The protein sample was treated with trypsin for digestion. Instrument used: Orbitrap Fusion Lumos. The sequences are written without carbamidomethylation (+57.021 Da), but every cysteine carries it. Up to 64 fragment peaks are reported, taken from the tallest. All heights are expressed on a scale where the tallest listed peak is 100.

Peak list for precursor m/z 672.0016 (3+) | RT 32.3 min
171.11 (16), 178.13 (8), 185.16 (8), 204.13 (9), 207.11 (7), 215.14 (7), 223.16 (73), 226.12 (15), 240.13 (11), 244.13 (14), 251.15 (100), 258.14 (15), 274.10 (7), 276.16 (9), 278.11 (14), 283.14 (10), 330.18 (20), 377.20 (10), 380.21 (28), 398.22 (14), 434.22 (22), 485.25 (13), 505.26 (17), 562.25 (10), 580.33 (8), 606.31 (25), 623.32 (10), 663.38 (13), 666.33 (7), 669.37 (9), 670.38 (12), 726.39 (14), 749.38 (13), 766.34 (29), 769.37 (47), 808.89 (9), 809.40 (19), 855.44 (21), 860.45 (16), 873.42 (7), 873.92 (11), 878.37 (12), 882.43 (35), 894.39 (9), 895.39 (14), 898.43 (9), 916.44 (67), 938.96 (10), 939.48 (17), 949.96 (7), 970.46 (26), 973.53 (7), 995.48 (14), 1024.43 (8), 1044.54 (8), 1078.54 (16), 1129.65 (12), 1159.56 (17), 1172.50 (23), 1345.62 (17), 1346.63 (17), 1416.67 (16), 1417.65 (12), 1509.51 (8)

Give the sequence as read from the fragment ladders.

Charge 3+ and m/z 672.0016 put the neutral mass of the precursor at 2012.983 Da.

y ions, from the C-terminus, starting at water plus a proton (19.018):
y2 276.16: +257.14 = a gap, perhaps E + K, or R + T
y3 377.20: +101.04 = T
y4 434.22: +57.02 = G
y5 505.26: +71.04 = A
y6 606.31: +101.05 = T
y7 769.37: +163.06 = Y
y8 916.44: +147.07 = F
y9 1044.54: +128.10 = K
y10 1159.56: +115.02 = D
y? 1345.62: +186.06 = a gap, perhaps W, or A + D, or E + G
y? 1416.67: +71.05 = A
What remains between the final y ion and the whole peptide (MH+)? 597.32 = a stretch that the mass alone does not identify

b ions: N-terminus first, starting mass one proton (1.007):
b2 251.15: +250.14 = a gap, perhaps H + L/I
b3 398.22: +147.07 = F
b4 485.25: +87.03 = S
b6 669.37: +184.12 = a gap, perhaps A + L/I
b7 726.39: +57.02 = G
b8 855.44: +129.05 = E
b9 970.46: +115.02 = D

Between the cleavages of b 485.25 and y 1416.67, by the precursor mass: 113.08 = L/I

Partial sequence: [250.14 Da]FSLAGEDKFYTAGT[257.14 Da]. Each L may be isoleucine.

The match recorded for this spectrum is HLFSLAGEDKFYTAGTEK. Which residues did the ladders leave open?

- HL: calculated 250.143, observed 250.14
- EK: calculated 257.138, observed 257.14
Peptide mass: 2012.984 Da (calculated).

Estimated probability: 0.99
Annotated peaks: [(223.16, "a2"), (244.13, "y5-18^2+"), (251.15, "b2"), (258.14, "y2-18"), (276.16, "y2"), (377.20, "y3"), (380.21, "b3-18"), (398.22, "b3"), (434.22, "y4"), (485.25, "b4"), (505.26, "y5"), (580.33, "b5-18"), (606.31, "y6"), (623.32, "b11^2+"), (666.33, "precursor-17^3+"), (669.37, "b6"), (726.39, "b7"), (769.37, "y7"), (808.89, "y15^2+"), (855.44, "b8"), (873.42, "y16-18^2+"), (873.92, "y16-17^2+"), (882.43, "y16^2+"), (898.43, "y8-18"), (916.44, "y8"), (938.96, "y17^2+"), (970.46, "b9"), (1044.54, "y9"), (1159.56, "y10"), (1345.62, "y12"), (1346.63, "y12 M+1"), (1416.67, "y13")]